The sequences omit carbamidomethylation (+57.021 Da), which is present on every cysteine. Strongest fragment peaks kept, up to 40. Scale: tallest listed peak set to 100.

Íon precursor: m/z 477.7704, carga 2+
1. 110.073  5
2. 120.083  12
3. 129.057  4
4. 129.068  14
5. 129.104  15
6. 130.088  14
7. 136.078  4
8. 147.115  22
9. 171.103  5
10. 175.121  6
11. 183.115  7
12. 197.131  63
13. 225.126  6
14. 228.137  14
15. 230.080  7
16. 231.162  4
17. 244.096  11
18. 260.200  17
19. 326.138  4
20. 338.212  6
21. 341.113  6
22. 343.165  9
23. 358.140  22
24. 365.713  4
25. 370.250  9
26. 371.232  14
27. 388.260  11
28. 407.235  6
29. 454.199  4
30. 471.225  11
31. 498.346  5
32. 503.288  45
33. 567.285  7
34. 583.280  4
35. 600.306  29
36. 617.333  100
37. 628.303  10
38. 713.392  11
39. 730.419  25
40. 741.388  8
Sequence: (pyro)-QILNDQLK
Posterior probability: 0.99
Modifications: cyclisation to pyroglutamate on the N-terminus | Monoisotopic mass: 953.5182 Da | Precursor error: +8.4 ppm | Share of listed intensity explained: 82% | Backbone bonds with an ion: 6 of 7 | Source protein: Intersectin-1 (ITSN1, Q15811) | Organism: Homo sapiens
Fragment ions: 617.333 [y5], 197.131 [a2], 503.288 [y4], 600.306 [y5-NH3], 730.419 [y6], 358.140 [NDQ internal], 147.115 [y1], 260.200 [y2], 129.104 [y1-H2O], 371.232 [y3-NH3], 130.088 [y1-NH3], 228.137 [LN internal], 244.096 [DQ internal], 471.225 [LNDQ internal], 713.392 [y6-NH3], 388.260 [y3], 343.165 [LND internal], 370.250 [y3-H2O], 567.285 [b5], 230.080 [ND internal], 338.212 [b3], 225.126 [b2], 365.713 [y6^2]

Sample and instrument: Source species: Homo sapiens. The protease here was trypsin. Acquired with HCD fragmentation.